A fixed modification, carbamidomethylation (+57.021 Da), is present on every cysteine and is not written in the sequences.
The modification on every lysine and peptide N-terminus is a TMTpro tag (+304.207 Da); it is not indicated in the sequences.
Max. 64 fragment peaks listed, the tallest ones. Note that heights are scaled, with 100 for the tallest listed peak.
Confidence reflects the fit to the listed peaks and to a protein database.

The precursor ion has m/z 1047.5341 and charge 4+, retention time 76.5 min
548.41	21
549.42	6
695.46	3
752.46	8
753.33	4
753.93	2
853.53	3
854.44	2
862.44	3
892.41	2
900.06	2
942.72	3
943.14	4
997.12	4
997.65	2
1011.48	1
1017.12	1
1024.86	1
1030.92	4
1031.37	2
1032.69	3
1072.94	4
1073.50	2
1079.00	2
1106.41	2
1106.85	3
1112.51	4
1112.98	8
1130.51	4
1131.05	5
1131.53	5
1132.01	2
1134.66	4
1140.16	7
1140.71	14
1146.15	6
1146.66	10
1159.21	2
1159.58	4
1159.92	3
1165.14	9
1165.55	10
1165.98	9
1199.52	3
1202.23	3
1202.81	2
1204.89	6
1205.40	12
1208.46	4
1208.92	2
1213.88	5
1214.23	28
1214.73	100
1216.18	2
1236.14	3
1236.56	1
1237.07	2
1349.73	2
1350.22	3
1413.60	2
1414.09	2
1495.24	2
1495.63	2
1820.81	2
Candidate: RVTETELAAHEAGLSCDDPINIQYTSGTTGFPK
Match probability: 0.98
Competing matches: -
Chemical formula: C169[13C]14H290N44[15N]4O61S
Precursor error: -1.5 ppm
Matched intensity: 26%
Bonds covered: 8 of 32
Source protein: Acetoacetyl-CoA synthetase / Long-chain-fatty-acid--CoA ligase (KY5_6528, A0A291QJ60)
Residues: 178-210
Organism: Streptomyces formicae
Measured neutral mass: 4186.107 Da
Fragment annotation: {"548.41": "y2", "549.42": "y2 13C", "695.46": "y3", "752.46": "y4", "753.33": "y4 13C", "853.53": "y5", "854.44": "y5 13C", "1130.51": "b18²⁺", "1159.58": "y18²⁺", "1165.14": "b30³⁺", "1199.52": "y9", "1204.89": "b8", "1214.23": "b31³⁺"}

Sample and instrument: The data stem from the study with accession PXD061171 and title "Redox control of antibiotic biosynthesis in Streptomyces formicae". Derived from Streptomyces formicae. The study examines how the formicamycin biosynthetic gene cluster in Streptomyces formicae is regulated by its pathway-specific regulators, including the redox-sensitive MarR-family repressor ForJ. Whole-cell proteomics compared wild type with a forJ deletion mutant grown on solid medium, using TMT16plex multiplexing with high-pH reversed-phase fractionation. Experimental condition: material: whole-cell biomass; medium: SFM agar; time: 5 days growth. Proteins were subjected to digestion with trypsin. The instrument in this experiment was Orbitrap Eclipse; ions were fragmented by CID. Fragment masses are of low resolution, good to about 0.5 m/z.